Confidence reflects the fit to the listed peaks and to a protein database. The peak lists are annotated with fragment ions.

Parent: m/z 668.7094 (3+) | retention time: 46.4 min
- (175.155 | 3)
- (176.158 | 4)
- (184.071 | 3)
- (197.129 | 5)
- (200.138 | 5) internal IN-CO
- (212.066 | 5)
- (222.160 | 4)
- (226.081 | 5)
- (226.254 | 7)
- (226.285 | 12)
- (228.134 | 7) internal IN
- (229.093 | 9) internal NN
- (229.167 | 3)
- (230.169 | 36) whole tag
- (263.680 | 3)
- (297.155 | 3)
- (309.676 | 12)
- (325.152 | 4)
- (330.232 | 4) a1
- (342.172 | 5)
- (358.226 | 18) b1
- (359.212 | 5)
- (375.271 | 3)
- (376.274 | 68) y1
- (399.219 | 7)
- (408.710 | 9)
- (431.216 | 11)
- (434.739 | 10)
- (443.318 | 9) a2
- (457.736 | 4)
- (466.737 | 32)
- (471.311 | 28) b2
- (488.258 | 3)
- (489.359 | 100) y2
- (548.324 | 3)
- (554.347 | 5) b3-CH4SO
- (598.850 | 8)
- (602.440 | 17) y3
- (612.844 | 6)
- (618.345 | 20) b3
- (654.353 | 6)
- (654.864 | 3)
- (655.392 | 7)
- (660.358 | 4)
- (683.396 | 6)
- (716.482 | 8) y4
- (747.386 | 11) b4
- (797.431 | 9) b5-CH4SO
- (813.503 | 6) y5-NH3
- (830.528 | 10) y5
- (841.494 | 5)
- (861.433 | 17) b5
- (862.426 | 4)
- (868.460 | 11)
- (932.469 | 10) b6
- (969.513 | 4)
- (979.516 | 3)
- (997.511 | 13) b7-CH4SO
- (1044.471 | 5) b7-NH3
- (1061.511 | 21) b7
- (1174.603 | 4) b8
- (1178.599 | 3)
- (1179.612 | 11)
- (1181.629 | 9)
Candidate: (tmt)-QIM(ox)ENAEINNIIK(tmt), very strong, 99%
Molecular formula: C81[13C]8H152N20[15N]2O27S
Monoisotopic mass: 2003.1127 Da
Explained intensity: 63%
Bond coverage: 12 of 12
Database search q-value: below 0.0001
Precursor neutral mass: 2003.106 Da
Residues the ladder does not order: none

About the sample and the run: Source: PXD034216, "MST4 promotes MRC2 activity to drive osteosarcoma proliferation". The sample was sourced from Homo sapiens. The sample: strain: SaOS-2; material: osteosarcoma cells; tmt mix: MST4 overexpression and empty vector control, three replicates each. Proteins were proteolysed with trypsin. Instrument = Orbitrap Fusion; fragmentation = HCD.